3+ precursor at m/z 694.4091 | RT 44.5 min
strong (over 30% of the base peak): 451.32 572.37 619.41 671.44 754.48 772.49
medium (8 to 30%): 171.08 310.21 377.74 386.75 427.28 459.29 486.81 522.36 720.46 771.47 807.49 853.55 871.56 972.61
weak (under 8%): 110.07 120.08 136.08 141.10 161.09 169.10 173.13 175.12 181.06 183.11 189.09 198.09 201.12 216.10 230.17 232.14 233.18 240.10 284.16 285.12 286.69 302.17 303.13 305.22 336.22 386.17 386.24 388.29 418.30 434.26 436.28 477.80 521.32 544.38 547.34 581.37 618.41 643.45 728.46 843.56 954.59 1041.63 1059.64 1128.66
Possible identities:
- [TMTpro]-PGLVTVTSSQSTPAK[TMTpro] (prob. 0.99)
Molecular formula: C79[13C]14H159N19[15N]4O29; Explained intensity: 75%; Protein's organism: Homo sapiens; Residues the ladder does not order: P1-G2, S9-Q10
Peak labels: [(141.10, "internal PA-CO"), (161.09, "internal TS-CO"), (169.10, "internal PA"), (171.08, "internal TS-H2O"), (173.13, "internal VT-CO"), (183.11, "internal VT-H2O"), (189.09, "internal TS"), (198.09, "internal SQ-H2O"), (201.12, "internal VT"), (216.10, "internal SQ"), (284.16, "internal TVT-H2O"), (285.12, "internal SSQ-H2O"), (302.17, "internal TVT"), (303.13, "internal SSQ"), (305.22, "intact tag"), (310.21, "y3++"), (451.32, "y1"), (459.29, "b2"), (522.36, "y2"), (544.38, "a3"), (572.37, "b3"), (619.41, "y3"), (643.45, "a4"), (671.44, "b4"), (720.46, "y4"), (754.48, "b5-H2O"), (772.49, "b5"), (807.49, "y5"), (843.56, "a6"), (853.55, "b6-H2O"), (871.56, "b6"), (954.59, "b7-H2O"), (972.61, "b7"), (1041.63, "b8-H2O"), (1059.64, "b8"), (1128.66, "b9-H2O")]

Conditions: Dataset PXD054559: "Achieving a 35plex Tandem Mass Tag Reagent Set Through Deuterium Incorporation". The biological material was derived from Homo sapiens. The sample: material: cells. Proteolysis was carried out with trypsin. Peptides were fragmented with HCD.